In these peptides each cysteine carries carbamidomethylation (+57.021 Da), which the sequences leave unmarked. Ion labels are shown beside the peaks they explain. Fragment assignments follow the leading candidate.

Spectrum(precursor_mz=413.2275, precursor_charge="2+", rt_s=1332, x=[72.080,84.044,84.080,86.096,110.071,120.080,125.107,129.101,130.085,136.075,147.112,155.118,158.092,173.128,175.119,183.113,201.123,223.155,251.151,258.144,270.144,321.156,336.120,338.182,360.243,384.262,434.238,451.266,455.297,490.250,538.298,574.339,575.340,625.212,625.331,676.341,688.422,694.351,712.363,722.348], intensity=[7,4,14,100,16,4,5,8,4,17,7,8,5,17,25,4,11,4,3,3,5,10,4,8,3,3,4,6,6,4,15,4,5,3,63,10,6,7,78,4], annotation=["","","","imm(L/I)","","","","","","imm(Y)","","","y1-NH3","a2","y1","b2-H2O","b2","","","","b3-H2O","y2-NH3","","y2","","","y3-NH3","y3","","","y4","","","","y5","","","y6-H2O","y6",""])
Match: LSSSLYR (99%)
Modifications: none
Elemental formula: C36H60N10O12
Cleavages seen: 6 of 6
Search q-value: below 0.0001
Source protein: Uncharacterized protein (TGME49_270220, S8EYA3)
Measured neutral mass: 824.440 Da
Order not fixed by the main ion series: none

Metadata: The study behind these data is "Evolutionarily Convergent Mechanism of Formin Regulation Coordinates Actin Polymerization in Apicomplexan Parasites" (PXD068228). The origin of the sample is Toxoplasma gondii ME49. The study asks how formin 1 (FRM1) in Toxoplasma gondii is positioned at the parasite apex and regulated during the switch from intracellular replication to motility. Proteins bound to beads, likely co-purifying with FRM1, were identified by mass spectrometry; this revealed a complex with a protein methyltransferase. The sample: strain: ME49; extract: in-gel tryptic digest. Proteins were digested with trypsin. The measurements were made on Orbitrap Eclipse.